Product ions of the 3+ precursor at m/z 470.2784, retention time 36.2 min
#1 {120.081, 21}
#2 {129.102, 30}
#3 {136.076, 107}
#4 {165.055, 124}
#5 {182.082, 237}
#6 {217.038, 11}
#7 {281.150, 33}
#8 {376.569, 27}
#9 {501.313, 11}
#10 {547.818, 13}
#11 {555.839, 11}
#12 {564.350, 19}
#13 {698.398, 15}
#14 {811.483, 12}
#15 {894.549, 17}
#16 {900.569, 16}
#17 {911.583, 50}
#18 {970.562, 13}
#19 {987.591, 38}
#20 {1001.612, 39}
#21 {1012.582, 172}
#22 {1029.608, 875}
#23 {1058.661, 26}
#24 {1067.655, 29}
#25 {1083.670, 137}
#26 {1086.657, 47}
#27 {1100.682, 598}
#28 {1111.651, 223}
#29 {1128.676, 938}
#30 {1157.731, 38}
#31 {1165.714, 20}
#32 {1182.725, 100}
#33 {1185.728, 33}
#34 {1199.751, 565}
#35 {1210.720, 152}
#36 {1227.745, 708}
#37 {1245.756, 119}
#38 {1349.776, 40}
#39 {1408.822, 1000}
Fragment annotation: 182.082: y1, 281.150: y2, 900.569: b7, 1029.608: b8, 1128.676: b9, 1227.745: b10, 120.081: b2-NH3²⁺, 1012.582: b8-NH3, 1111.651: b9-NH3, 555.839: b9-H2O²⁺, 1210.720: b10-NH3, 1001.612: a8, 1100.682: a9, 1199.751: a10, 1408.822: p, 136.076: Y immonium
Likeliest peptide: RVRKRGFEVVY (90%)
Modified residues: none
Molecular formula: C64H105N21O15
Calculated monoisotopic mass: 1407.8099 Da
Mass error: +2.5 ppm
Bond coverage: 4 of 10
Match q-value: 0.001
Protein: Heat shock protein HSP 90-beta (HSP90AB1, P08238)
Taxon: Homo sapiens
Neutral mass: 1407.813 Da

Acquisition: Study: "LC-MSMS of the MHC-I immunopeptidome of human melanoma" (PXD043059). Material from Homo sapiens was analysed. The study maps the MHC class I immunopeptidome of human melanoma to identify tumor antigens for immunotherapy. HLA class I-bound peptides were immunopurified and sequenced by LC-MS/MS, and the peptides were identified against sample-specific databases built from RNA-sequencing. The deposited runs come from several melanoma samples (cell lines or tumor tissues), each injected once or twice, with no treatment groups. Recorded for this sample: extract: MHC class I immunoprecipitated peptides. The workflow contained no protease digestion step. Note that the instrument was orbitrap.